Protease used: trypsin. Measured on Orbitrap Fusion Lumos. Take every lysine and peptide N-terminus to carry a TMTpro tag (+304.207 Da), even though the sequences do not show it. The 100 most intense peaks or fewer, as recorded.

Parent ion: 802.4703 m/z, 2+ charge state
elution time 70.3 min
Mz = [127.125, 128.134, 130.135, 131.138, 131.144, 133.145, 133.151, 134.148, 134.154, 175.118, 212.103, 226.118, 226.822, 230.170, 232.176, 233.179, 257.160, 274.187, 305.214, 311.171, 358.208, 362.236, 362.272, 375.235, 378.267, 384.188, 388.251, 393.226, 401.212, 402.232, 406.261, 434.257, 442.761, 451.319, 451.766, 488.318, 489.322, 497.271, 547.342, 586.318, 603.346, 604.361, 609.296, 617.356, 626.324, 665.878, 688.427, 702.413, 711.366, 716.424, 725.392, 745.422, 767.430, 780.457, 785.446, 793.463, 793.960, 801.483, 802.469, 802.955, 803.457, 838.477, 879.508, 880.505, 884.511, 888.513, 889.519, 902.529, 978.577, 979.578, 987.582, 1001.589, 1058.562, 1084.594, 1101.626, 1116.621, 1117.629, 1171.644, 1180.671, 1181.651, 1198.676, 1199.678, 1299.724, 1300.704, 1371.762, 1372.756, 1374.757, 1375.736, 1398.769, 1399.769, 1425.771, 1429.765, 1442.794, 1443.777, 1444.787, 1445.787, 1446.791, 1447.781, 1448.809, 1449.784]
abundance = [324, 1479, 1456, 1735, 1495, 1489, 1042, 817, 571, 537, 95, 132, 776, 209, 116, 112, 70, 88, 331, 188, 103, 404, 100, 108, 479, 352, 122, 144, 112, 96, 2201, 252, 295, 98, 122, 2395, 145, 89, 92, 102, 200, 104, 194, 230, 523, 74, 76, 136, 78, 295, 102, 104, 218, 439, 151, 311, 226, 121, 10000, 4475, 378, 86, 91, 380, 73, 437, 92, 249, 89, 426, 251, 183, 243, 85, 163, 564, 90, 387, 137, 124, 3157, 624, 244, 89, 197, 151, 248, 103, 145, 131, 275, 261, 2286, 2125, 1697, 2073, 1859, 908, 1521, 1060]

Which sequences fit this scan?
TPNVSVVDLTVR [99%]

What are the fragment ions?
175.118 y1, 274.187 y2, 375.235 y3, 488.318 y4, 603.346 y5, 702.413 y6, 888.513 y8, 987.582 y9, 1101.626 y10, 1198.676 y11, 406.261 b1, 617.356 b3, 716.424 b4, 902.529 b6, 1001.589 b7, 1116.621 b8, 257.160 y2-NH3, 358.208 y3-NH3, 586.318 y5-NH3, 1084.594 y10-NH3, 1180.671 y11-H2O, 1181.651 y11-NH3, 785.446 b5-H2O, 884.511 b6-H2O, 378.267 a1, 688.427 a4, 793.463 precursor-H2O++, 802.469 precursor++, 212.103 internal PN, 311.171 internal PNV, 497.271 internal PNVSV, 305.214 tag ion, 127.125 reporter ion, 128.134 reporter ion, 130.135 reporter ion, 131.138 reporter ion, 131.144 reporter ion, 133.145 reporter ion, 133.151 reporter ion, 134.148 reporter ion, 134.154 reporter ion, 489.322 y4 M+1, 793.960 precursor-H2O++ M+1, 889.519 y8 M+1, 1117.629 b8 M+1, 1199.678 y11 M+1